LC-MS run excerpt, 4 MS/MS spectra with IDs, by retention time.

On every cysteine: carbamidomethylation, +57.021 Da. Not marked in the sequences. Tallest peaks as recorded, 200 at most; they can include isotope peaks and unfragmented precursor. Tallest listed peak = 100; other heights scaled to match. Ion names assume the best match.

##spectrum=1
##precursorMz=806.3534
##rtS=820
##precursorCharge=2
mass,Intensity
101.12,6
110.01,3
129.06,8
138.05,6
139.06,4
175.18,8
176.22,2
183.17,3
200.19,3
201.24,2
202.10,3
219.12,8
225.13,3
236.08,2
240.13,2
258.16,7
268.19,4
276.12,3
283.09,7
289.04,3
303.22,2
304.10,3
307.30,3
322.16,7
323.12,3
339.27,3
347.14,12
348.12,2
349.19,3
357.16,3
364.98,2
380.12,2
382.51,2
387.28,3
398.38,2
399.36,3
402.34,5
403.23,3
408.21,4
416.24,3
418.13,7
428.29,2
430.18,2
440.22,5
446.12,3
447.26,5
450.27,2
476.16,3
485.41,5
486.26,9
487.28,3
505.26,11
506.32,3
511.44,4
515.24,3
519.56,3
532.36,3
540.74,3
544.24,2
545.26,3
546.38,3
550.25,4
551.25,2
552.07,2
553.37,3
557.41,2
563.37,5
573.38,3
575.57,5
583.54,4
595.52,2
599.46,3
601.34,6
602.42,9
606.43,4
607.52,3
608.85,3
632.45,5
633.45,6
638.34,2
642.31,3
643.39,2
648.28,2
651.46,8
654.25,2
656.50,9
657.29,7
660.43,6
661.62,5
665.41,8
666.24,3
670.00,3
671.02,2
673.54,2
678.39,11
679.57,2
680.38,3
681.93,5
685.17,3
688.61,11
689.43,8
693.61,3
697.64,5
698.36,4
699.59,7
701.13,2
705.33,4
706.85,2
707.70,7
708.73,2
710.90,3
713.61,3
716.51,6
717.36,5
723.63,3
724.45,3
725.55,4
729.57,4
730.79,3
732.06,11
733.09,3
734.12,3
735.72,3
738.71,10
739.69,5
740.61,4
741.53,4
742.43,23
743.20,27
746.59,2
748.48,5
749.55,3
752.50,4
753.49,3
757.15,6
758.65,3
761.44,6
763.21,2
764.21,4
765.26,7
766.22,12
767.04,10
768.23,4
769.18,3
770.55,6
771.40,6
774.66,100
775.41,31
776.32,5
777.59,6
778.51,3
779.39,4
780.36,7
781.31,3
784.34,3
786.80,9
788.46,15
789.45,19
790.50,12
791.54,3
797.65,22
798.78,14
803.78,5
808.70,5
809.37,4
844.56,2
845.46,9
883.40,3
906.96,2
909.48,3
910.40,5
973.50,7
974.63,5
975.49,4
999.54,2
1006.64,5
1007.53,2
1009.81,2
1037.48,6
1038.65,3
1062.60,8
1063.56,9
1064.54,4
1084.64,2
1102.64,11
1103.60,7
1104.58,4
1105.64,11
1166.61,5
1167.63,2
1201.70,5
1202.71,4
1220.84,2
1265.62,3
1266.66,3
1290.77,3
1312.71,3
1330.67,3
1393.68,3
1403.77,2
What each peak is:
mz,ion
175.18,y1
322.16,y2
550.25,y4
665.41,y5
780.36,y6
1037.48,y8
1265.62,y10
1393.68,y11
219.12,b2
347.14,b3
1062.60,b9
688.61,y11-H2O^2+
428.29,b4-H2O
797.65,precursor-H2O^2+
666.24,y5 iso1
781.31,y6 iso1
1038.65,y8 iso1
1266.66,y10 iso1
Candidates:
#1 AM[+15.9949]QVEKEDDVEM[+15.9949]R 0.90
Elemental formula: C63H106N18O27S2 | Cleavages seen: 8 of 12 | Protein match: DnaJ family Sec63 protein (TGME49_260630, S8F1F1) | Precursor neutral mass: 1610.692 Da

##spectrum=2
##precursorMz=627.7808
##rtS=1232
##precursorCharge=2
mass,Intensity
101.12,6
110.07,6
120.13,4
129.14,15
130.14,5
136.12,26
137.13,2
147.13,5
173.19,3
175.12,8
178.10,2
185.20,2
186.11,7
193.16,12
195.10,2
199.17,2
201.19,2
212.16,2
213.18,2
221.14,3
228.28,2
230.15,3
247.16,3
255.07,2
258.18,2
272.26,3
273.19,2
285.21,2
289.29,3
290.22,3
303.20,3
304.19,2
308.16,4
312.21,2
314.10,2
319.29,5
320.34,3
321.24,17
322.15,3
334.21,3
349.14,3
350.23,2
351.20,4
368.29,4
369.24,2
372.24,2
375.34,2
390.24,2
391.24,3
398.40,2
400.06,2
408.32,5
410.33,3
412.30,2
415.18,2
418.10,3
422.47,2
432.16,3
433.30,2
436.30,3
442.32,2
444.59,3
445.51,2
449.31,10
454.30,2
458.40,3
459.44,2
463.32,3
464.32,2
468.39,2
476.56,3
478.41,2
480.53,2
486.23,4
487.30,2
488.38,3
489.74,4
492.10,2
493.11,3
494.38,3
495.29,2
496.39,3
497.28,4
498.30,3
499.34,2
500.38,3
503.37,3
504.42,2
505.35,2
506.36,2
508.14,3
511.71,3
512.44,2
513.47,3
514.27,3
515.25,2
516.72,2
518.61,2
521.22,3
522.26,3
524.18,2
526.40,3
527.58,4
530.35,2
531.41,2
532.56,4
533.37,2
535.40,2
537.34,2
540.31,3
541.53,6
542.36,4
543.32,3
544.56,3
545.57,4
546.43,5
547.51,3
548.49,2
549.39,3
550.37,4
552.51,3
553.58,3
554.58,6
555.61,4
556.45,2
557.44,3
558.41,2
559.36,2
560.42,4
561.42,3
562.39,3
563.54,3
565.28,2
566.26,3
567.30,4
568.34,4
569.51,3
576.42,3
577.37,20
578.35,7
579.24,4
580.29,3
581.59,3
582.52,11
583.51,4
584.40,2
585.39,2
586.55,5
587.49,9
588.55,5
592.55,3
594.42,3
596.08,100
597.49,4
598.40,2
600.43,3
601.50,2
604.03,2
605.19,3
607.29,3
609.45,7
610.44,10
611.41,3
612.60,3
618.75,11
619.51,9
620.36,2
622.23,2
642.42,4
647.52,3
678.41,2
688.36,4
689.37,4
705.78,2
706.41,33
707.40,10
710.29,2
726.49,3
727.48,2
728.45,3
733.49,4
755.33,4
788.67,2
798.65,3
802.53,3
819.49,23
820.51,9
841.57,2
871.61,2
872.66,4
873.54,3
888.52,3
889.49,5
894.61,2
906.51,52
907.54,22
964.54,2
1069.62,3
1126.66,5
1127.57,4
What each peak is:
mz,ion
289.29,y2
449.31,y3
577.37,y4
706.41,y5
819.49,y6
906.51,y7
1069.62,y8
129.14,b2
436.30,b5
549.39,b6
678.41,b7
888.52,y7-H2O
101.12,a2
321.24,a4
618.75,precursor-H2O^2+
136.12,Imm-Y
578.35,y4 iso1
707.40,y5 iso1
820.51,y6 iso1
907.54,y7 iso1
Candidates:
#1 GAGYSLEQCNR 0.99
Elemental formula: C50H79N17O19S | Cleavages seen: 8 of 10 | Protein match: Uncharacterized protein (TGME49_270360, S8F1E8) | Precursor neutral mass: 1253.547 Da

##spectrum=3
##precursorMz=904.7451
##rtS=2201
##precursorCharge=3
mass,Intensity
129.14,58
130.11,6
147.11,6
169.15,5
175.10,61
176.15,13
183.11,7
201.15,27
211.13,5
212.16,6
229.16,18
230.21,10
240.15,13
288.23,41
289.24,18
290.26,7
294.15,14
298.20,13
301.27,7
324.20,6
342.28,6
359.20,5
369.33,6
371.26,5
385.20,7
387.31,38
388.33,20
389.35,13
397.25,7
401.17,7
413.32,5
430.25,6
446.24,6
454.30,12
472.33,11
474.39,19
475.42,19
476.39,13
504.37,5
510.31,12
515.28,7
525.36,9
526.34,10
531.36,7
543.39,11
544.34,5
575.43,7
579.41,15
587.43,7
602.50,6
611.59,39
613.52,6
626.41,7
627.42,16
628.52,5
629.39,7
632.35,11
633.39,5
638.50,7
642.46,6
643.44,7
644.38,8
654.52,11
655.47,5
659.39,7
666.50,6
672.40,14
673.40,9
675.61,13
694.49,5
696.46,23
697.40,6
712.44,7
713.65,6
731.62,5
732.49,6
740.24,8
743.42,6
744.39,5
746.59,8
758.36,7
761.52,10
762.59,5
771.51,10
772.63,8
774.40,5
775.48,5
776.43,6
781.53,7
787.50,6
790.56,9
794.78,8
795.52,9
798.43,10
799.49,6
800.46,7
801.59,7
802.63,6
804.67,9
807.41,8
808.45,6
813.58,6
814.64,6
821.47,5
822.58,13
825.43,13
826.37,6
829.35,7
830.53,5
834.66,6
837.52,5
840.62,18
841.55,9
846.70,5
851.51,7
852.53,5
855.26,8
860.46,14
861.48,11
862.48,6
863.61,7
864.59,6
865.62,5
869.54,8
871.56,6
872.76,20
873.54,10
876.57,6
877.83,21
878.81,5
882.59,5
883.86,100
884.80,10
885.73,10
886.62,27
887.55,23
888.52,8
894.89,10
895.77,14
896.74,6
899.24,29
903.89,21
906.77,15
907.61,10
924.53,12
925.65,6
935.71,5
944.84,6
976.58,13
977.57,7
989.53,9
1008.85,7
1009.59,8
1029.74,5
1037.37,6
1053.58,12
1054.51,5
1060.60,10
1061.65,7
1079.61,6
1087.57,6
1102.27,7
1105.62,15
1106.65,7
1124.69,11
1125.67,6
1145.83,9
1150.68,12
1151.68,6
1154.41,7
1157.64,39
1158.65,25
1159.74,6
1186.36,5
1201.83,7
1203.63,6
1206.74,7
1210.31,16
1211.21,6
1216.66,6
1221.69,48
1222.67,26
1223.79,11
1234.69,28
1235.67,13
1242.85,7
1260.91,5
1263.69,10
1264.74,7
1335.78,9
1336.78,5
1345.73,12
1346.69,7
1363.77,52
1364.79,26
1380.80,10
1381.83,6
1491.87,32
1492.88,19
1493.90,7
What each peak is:
mz,ion
294.15,y2
510.31,y4
696.46,y6
825.43,y7
924.53,y8
1053.58,y9
1124.69,y10
1221.69,y11
611.59,y11^2+
675.61,y12^2+
804.67,y14^2+
1150.68,y19^2+
229.16,b2
342.28,b3
732.49,b6
976.58,b8
1105.62,b9
1234.69,b10
1363.77,b11
1491.87,b12
1145.83,b20^2+
1210.31,b21^2+
129.14,y1-H2O
1216.66,b10-H2O
1345.73,b11-H2O
807.41,y7-H2O or b21^3+
697.40,y6 iso1
826.37,y7 iso1
925.65,y8 iso1
977.57,b8 iso1
1054.51,y9 iso1
1125.67,y10 iso1
1222.67,y11 iso1
1235.67,b10 iso1
1364.79,b11 iso1
1492.88,b12 iso1
Candidates:
#1 EVLAYREDEEEKPAEVEGESEM[+15.9949]K 0.99
Elemental formula: C113H178N28O47S | Cleavages seen: 17 of 22 | Protein match: Minor histocompatibility antigen h13, putative (TGME49_237150, S8GDV7) | Precursor neutral mass: 2711.213 Da

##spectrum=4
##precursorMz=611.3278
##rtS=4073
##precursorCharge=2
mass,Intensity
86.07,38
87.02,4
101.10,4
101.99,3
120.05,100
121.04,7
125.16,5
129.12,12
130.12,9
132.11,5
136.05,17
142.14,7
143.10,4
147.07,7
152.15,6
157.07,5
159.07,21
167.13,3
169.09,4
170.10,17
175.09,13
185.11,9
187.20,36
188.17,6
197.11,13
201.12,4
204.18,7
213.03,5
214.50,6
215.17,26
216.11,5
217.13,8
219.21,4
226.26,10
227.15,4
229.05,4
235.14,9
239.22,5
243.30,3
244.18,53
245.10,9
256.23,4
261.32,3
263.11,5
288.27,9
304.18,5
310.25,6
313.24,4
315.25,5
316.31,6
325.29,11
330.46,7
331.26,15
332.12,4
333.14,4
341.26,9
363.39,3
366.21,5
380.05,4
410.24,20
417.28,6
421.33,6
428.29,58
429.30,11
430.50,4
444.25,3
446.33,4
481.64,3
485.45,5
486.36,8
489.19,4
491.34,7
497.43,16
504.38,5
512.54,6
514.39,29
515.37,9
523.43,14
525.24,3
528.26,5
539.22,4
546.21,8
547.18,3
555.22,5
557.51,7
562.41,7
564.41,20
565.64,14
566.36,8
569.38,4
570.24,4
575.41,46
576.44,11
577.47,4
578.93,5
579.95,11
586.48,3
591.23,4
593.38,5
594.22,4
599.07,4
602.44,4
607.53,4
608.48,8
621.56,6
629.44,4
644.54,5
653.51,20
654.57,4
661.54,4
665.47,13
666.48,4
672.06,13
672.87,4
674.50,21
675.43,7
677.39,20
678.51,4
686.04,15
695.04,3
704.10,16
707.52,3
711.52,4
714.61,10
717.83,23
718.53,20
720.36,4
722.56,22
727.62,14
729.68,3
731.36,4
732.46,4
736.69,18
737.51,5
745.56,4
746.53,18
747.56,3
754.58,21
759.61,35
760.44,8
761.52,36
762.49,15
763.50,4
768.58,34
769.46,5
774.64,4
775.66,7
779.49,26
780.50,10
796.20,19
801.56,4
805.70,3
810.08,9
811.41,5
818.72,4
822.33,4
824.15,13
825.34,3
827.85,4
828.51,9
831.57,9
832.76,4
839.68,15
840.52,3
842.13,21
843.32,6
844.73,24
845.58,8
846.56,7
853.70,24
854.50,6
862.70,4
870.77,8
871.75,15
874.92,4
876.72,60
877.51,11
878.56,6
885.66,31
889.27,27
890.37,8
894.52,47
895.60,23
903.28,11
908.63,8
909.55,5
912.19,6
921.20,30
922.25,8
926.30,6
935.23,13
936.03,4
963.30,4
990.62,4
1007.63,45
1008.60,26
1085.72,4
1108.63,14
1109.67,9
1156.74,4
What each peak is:
mz,ion
175.09,y1
304.18,y2
417.28,y3
564.41,y4
665.47,y5
779.49,y6
894.52,y7
1007.63,y8
1108.63,y9
215.17,b2
557.51,b5
197.11,b2-H2O
310.25,b3-H2O
187.20,a2
120.05,Imm-F
666.48,y5 iso1
780.50,y6 iso1
895.60,y7 iso1
1008.60,y8 iso1
1109.67,y9 iso1
Candidates:
#1 LTLDNTFLER 0.99
Elemental formula: C54H88N14O18 | Cleavages seen: 9 of 9 | Protein match: SPFH domain / Band 7 family protein (TGME49_222210, S8GU03) | Precursor neutral mass: 1220.641 Da

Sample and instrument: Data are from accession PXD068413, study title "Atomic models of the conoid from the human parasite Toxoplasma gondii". In terms of species, the sample is from Toxoplasma gondii. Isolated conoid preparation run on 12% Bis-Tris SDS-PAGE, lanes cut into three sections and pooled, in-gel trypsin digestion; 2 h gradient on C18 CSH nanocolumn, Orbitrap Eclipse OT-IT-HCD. The peptides result from digestion with trypsin. The mass spectrometer was Orbitrap Eclipse. Low-resolution MS/MS; allow 0.5 m/z on fragment masses.